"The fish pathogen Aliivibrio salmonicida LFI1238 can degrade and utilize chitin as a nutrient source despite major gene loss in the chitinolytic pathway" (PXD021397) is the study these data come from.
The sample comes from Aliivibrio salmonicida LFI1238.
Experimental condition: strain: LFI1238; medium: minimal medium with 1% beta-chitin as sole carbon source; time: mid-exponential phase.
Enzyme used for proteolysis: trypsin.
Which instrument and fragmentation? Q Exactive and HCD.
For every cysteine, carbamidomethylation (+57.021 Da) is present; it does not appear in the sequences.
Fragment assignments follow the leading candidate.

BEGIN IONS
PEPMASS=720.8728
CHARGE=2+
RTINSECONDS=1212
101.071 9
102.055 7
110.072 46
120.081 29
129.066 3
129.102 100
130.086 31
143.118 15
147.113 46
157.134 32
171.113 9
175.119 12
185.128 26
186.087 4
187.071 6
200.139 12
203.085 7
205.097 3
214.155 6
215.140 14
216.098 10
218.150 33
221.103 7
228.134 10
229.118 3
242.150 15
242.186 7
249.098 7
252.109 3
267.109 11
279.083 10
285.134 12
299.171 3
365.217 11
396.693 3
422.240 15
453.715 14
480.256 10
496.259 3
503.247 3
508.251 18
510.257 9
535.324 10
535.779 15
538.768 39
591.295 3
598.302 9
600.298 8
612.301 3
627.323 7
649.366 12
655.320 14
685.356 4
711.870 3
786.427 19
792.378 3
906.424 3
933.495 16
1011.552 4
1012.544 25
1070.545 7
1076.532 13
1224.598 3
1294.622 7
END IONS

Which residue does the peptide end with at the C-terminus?
K = lysine.

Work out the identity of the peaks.
- y1-18, 129.102
- immonium H, 110.072
- y1, 147.113
- b10^2+, 538.768
- y2, 218.150
- y1-17, 130.086
- immonium F, 120.081
- y7, 786.427
- b5, 508.251
- y8, 933.495
- y4, 422.240
- y9^2+, 535.779
- internal GI-28, 143.118
- b3, 242.150
- b8^2+, 453.715
- b6, 655.320
- b10, 1076.532
- y2-18, 200.139
- y6, 649.366
- internal HF, 285.134
- y3, 365.217
- internal EH, 267.109
- a5, 480.256
- y5, 535.324
- internal NL, 228.134
- a2, 101.071
- internal GI, 171.113
- b9^2+, 510.257
- y10^2+, 600.298
- b12, 1294.622
- y9, 1070.545
- immonium E, 102.055
- internal EH-18, 249.098
- a6, 627.323
- a3, 214.155
- y12^2+, 685.356
- b11^2+, 612.301
- p-18^2+, 711.870
- b7, 792.378
- y10-18^2+, 591.295
- b8, 906.424
- b2, 129.066
- internal HN, 252.109
- b7^2+, 396.693
- internal GF, 205.097

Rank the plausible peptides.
{"AGIEHFHNLGFAK": "99%"}